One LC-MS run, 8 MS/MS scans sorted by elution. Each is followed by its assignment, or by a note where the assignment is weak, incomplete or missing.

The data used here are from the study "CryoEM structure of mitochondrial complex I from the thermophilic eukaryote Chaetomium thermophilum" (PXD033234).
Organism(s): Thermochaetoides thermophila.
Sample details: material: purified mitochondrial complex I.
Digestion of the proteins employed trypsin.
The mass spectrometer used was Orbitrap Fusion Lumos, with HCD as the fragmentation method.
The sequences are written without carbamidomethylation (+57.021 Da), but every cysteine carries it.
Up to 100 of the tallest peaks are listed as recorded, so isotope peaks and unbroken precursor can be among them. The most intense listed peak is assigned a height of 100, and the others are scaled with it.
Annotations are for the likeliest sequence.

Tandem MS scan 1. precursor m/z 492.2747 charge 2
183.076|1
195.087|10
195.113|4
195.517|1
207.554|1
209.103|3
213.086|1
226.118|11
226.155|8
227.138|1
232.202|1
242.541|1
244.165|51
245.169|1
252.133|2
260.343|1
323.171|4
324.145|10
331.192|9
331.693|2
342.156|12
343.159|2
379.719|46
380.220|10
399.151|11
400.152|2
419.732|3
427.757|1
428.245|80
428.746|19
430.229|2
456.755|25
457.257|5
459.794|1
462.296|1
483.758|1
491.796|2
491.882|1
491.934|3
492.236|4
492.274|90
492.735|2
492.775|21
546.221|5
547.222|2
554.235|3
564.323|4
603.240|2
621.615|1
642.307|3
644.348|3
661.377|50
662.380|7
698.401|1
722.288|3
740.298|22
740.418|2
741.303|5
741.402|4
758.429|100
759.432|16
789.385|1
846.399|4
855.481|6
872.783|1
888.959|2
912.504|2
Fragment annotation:
| m/z | ion |
|---|---|
| 564.323 | y4 |
| 661.377 | y5 |
| 331.192 | y5++ |
| 758.429 | y6 |
| 379.719 | y6++ |
| 855.481 | y7 |
| 428.245 | y7++ |
| 912.504 | y8 |
| 456.755 | y8++ |
| 226.118 | b3 |
| 323.171 | b4 |
| 741.402 | y6-NH3 |
| 419.732 | y7-NH3++ |
| 644.348 | b7-H2O |
| 483.758 | parent-NH3++ |
| 492.274 | parent++ |
| 195.113 | internal PP |
| 226.155 | internal PK |
| 252.133 | internal GPP |
| 331.693 | y5++ iso1 |
| 380.220 | y6++ iso1 |
| 428.746 | y7++ iso1 |
| 457.257 | y8++ iso1 |
| 492.775 | parent++ iso1 |
| 662.380 | y5 iso1 |
| 759.432 | y6 iso1 |
Hits:
  AGPPPKNFR - confident, 99%

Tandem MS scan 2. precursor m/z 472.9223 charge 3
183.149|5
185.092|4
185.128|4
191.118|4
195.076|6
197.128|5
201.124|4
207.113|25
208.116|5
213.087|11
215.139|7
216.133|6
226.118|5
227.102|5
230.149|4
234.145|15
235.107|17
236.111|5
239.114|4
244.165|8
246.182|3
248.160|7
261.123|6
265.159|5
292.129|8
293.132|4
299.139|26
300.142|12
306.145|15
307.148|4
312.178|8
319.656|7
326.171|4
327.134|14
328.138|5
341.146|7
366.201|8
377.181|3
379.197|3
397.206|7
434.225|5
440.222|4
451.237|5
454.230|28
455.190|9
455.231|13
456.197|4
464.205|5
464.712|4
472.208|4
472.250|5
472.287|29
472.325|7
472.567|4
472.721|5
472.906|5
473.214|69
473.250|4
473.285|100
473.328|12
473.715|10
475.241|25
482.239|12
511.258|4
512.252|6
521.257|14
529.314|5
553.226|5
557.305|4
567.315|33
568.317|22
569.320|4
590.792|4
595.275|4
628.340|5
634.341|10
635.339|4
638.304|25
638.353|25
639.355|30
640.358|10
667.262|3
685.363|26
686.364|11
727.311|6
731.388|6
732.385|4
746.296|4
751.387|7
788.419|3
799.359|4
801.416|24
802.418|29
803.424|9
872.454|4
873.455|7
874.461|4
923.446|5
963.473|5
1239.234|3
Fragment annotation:
| m/z | ion |
|---|---|
| 248.160 | y2 |
| 434.225 | y4 |
| 521.257 | y5 |
| 634.341 | y6 |
| 731.388 | y7 |
| 366.201 | y7++ |
| 788.419 | y8 |
| 557.305 | b5 |
| 628.340 | b6 |
| 685.363 | b7 |
| 230.149 | y2-H2O |
| 440.222 | b4-H2O |
| 529.314 | a5 |
| 635.339 | y6 iso1 |
| 686.364 | b7 iso1 |
Hits:
  SVRDVAGPLSGETK as its M+1 isotope - probable, 90%

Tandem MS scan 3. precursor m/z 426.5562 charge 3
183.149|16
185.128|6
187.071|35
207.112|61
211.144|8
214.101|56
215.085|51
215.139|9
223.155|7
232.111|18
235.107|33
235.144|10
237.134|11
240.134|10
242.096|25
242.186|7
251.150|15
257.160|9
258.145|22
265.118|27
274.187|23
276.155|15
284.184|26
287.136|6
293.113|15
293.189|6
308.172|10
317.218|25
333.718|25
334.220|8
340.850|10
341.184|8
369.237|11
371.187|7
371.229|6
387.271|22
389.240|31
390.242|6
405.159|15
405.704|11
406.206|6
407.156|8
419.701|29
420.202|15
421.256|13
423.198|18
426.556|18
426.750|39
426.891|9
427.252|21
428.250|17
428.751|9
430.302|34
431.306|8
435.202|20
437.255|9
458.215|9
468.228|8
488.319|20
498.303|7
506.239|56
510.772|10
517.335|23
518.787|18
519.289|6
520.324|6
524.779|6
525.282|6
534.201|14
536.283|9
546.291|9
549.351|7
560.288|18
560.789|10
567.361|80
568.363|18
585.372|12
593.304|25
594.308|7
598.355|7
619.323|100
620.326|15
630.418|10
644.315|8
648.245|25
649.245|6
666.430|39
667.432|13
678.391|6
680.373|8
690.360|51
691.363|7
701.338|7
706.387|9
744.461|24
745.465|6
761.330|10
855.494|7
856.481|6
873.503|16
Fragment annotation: no assignments
Hits: no reliable match

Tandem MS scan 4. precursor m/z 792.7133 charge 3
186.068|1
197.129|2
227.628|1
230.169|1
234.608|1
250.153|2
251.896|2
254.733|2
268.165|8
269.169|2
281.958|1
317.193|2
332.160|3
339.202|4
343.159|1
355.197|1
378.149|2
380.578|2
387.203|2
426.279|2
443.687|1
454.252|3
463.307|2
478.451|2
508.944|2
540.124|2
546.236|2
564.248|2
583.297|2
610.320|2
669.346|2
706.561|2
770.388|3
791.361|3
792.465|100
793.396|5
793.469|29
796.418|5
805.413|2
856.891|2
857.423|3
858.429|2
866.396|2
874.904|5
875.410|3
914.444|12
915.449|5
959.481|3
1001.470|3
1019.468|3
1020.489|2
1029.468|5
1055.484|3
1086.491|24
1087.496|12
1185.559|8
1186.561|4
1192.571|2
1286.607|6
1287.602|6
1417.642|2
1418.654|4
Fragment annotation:
| m/z | ion |
|---|---|
| 317.193 | y3 |
| 454.252 | y4 |
| 227.628 | y4++ |
| 669.346 | y6 |
| 770.388 | y7 |
| 857.423 | y8 |
| 914.444 | y9 |
| 1029.468 | y10 |
| 1086.491 | y11 |
| 1185.559 | y12 |
| 1286.607 | y13 |
| 1417.642 | y14 |
| 874.904 | y17++ |
| 1019.468 | y20++ |
| 268.165 | b3 |
| 339.202 | b4 |
| 796.418 | b9 |
| 959.481 | b10 |
| 866.396 | y17-NH3++ |
| 250.153 | b3-H2O |
| 610.320 | b7-H2O |
| 197.129 | internal PV |
| 332.160 | internal PAY |
| 355.197 | internal PVAS |
| 564.248 | internal PAYMT |
| 269.169 | b3 iso1 |
| 858.429 | y8 iso1 |
| 875.410 | y17++ iso1 |
| 915.449 | y9 iso1 |
| 1087.496 | y11 iso1 |
| 1186.561 | y12 iso1 |
| 1287.602 | y13 iso1 |
| 1418.654 | y14 iso1 |
Hits:
  APVASTTPAYMTVGN[+0.9840]GSTSQHAAR - confident, 99%

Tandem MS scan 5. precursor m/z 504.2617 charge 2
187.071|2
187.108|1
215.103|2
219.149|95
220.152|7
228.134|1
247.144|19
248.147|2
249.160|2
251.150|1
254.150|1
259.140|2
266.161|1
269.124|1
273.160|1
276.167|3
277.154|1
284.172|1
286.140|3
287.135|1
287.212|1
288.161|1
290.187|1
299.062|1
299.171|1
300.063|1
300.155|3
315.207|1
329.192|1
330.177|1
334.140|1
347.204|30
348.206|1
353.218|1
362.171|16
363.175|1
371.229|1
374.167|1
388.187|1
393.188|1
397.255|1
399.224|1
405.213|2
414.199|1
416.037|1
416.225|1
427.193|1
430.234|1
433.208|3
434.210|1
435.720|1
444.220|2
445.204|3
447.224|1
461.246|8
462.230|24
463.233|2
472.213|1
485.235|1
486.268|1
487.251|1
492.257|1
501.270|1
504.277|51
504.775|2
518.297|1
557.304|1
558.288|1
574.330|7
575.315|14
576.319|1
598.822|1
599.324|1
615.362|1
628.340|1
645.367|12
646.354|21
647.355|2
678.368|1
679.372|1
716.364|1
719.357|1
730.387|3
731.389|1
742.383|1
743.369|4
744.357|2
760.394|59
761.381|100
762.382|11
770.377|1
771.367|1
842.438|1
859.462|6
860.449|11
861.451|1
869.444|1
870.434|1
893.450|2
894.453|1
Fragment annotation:
| m/z | ion |
|---|---|
| 276.167 | y2 |
| 347.204 | y3 |
| 462.230 | y4 |
| 575.315 | y5 |
| 288.161 | y5++ |
| 646.354 | y6 |
| 761.381 | y7 |
| 860.449 | y8 |
| 247.144 | b2 |
| 362.171 | b3 |
| 433.208 | b4 |
| 259.140 | y2-NH3 |
| 329.192 | y3-H2O |
| 330.177 | y3-NH3 |
| 444.220 | y4-H2O |
| 445.204 | y4-NH3 |
| 557.304 | y5-H2O |
| 558.288 | y5-NH3 |
| 628.340 | y6-H2O |
| 743.369 | y7-H2O |
| 744.357 | y7-NH3 |
| 842.438 | y8-H2O |
| 219.149 | a2 |
| 405.213 | a4 |
| 187.071 | internal DA |
| 187.108 | internal VD-CO |
| 215.103 | internal VD |
| 286.140 | internal VDA |
| 300.155 | internal DAL |
| 399.224 | internal VDAL |
| 220.152 | a2 iso1 |
| 248.147 | b2 iso1 |
| 348.206 | y3 iso1 |
| 363.175 | b3 iso1 |
| 434.210 | b4 iso1 |
| 463.233 | y4 iso1 |
| 576.319 | y5 iso1 |
| 647.355 | y6 iso1 |
| 762.382 | y7 iso1 |
| 861.451 | y8 iso1 |
Hits:
  FVDALN[+0.9840]ATR - confident, 99%

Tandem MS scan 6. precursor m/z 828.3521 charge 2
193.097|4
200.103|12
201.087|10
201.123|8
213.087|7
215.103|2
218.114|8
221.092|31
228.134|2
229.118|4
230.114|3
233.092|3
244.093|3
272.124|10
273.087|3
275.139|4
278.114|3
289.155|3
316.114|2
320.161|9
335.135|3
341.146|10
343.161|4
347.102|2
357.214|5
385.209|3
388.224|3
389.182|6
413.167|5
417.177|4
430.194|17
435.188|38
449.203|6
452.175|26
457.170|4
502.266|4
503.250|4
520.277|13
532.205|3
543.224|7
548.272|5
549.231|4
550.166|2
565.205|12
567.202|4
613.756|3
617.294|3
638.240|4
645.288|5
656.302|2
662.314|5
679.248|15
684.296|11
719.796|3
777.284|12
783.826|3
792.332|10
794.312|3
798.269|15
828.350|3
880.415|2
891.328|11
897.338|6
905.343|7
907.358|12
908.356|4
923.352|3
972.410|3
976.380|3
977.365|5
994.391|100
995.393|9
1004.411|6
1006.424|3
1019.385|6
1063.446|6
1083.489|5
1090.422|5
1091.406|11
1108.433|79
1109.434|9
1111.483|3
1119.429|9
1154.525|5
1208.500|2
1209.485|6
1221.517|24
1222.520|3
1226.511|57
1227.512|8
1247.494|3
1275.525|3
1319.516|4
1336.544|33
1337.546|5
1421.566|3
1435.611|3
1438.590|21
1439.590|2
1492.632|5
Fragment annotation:
| m/z | ion |
|---|---|
| 218.114 | y2 |
| 430.194 | y4 |
| 567.202 | y5 |
| 638.240 | y6 |
| 798.269 | y7 |
| 897.338 | y8 |
| 994.391 | y9 |
| 1108.433 | y10 |
| 1221.517 | y11 |
| 1336.544 | y12 |
| 1435.611 | y13 |
| 1492.632 | y14 |
| 221.092 | b2 |
| 320.161 | b3 |
| 435.188 | b4 |
| 548.272 | b5 |
| 662.314 | b6 |
| 1226.511 | b11 |
| 1438.590 | b13 |
| 200.103 | y2-H2O |
| 201.087 | y2-NH3 |
| 316.114 | y3-NH3 |
| 413.167 | y4-NH3 |
| 976.380 | y9-H2O |
| 977.365 | y9-NH3 |
| 1090.422 | y10-H2O |
| 1091.406 | y10-NH3 |
| 1319.516 | y12-NH3 |
| 417.177 | b4-H2O |
| 645.288 | b6-NH3 |
| 1208.500 | b11-H2O |
| 1209.485 | b11-NH3 |
| 1421.566 | b13-NH3 |
| 193.097 | a2 |
| 520.277 | a5 |
| 828.350 | parent++ |
| 201.123 | internal DI-CO |
| 213.087 | internal PD |
| 215.103 | internal VD |
| 228.134 | internal IN |
| 229.118 | internal DI |
| 244.093 | internal DQ |
| 272.124 | internal GVD |
| 341.146 | internal PDQ |
| 343.161 | internal DIN |
| 385.209 | internal GVDI |
| 565.205 | internal PVCAD[+21.9819] |
| 995.393 | y9 iso1 |
| 1109.434 | y10 iso1 |
| 1222.520 | y11 iso1 |
| 1227.512 | b11 iso1 |
| 1337.546 | y12 iso1 |
| 1439.590 | b13 iso1 |
Hits:
  YGVDINPVCADPDQA plus a sodium ion in place of a proton (+21.982 Da), site not determined - probable, 90%

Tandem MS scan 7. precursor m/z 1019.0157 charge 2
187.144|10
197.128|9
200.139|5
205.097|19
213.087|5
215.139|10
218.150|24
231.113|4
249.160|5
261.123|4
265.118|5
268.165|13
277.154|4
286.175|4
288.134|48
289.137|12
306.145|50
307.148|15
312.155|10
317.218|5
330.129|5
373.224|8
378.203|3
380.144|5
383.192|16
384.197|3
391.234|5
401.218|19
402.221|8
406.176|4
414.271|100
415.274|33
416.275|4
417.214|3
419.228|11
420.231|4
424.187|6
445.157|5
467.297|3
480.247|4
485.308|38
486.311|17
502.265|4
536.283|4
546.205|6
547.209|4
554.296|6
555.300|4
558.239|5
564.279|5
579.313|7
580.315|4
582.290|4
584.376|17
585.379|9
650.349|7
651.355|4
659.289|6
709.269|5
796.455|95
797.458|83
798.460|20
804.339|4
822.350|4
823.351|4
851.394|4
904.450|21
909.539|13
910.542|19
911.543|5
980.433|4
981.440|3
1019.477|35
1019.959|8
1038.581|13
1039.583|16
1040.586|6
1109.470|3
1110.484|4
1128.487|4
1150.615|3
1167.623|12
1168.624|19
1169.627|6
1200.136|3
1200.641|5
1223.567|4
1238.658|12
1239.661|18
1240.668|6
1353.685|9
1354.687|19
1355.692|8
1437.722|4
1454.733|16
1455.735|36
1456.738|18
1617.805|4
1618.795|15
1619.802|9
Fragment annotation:
| m/z | ion |
|---|---|
| 218.150 | y2 |
| 317.218 | y3 |
| 414.271 | y4 |
| 485.308 | y5 |
| 584.376 | y6 |
| 796.455 | y8 |
| 909.539 | y9 |
| 1038.581 | y10 |
| 1167.623 | y11 |
| 1238.658 | y12 |
| 1353.685 | y13 |
| 1454.733 | y14 |
| 1617.805 | y15 |
| 205.097 | b2 |
| 306.145 | b3 |
| 419.228 | b4 |
| 582.290 | b5 |
| 200.139 | y2-H2O |
| 1437.722 | y14-NH3 |
| 288.134 | b3-H2O |
| 401.218 | b4-H2O |
| 564.279 | b5-H2O |
| 851.394 | b8-H2O |
| 980.433 | b9-H2O |
| 1109.470 | b10-H2O |
| 391.234 | a4 |
| 554.296 | a5 |
| 187.144 | internal TL-CO |
| 197.128 | internal PV |
| 213.087 | internal PD |
| 215.139 | internal TL |
| 249.160 | internal LY-CO |
| 265.118 | internal YT |
| 268.165 | internal VAP |
| 277.154 | internal LY |
| 312.155 | internal PDV |
| 330.129 | internal AEE |
| 378.203 | internal TLY |
| 380.144 | internal YTD |
| 383.192 | internal PDVA |
| 445.157 | internal DAEE |
| 480.247 | internal PDVAP |
| 579.313 | internal PDVAPV |
| 289.137 | b3-H2O iso1 |
| 307.148 | b3 iso1 |
| 384.197 | internal PDVA iso1 |
| 402.221 | b4-H2O iso1 |
| 415.274 | y4 iso1 |
| 416.275 | y4 iso2 |
| 420.231 | b4 iso1 |
| 486.311 | y5 iso1 |
| 555.300 | a5 iso1 |
| 580.315 | internal PDVAPV iso1 |
| 585.379 | y6 iso1 |
| 797.458 | y8 iso1 |
| 798.460 | y8 iso2 |
| 910.542 | y9 iso1 |
| 911.543 | y9 iso2 |
| 981.440 | b9-H2O iso1 |
| 1039.583 | y10 iso1 |
| 1040.586 | y10 iso2 |
| 1168.624 | y11 iso1 |
| 1169.627 | y11 iso2 |
| 1239.661 | y12 iso1 |
| 1240.668 | y12 iso2 |
| 1354.687 | y13 iso1 |
| 1355.692 | y13 iso2 |
| 1455.735 | y14 iso1 |
| 1456.738 | y14 iso2 |
| 1618.795 | y15 iso1 |
| 1619.802 | y15 iso2 |
Hits:
  GFTLYTDAEEIPDVAPVAK as its M+1 isotope - confident, 99%

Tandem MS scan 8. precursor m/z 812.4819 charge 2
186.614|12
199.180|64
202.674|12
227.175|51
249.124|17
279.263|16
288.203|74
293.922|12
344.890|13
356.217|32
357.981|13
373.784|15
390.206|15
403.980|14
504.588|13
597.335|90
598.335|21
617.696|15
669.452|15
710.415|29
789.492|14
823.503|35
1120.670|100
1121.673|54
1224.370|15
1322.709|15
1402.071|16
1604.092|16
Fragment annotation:
| m/z | ion |
|---|---|
| 288.203 | y2 |
| 597.335 | y5 |
| 710.415 | y6 |
| 823.503 | y7 |
| 1120.670 | y10 |
| 227.175 | b2 |
| 356.217 | b3 |
| 199.180 | a2 |
| 598.335 | y5 iso1 |
| 1121.673 | y10 iso1 |
Hits:
  LIEFPSILLPPDIR as its M+1 isotope - confident, 99%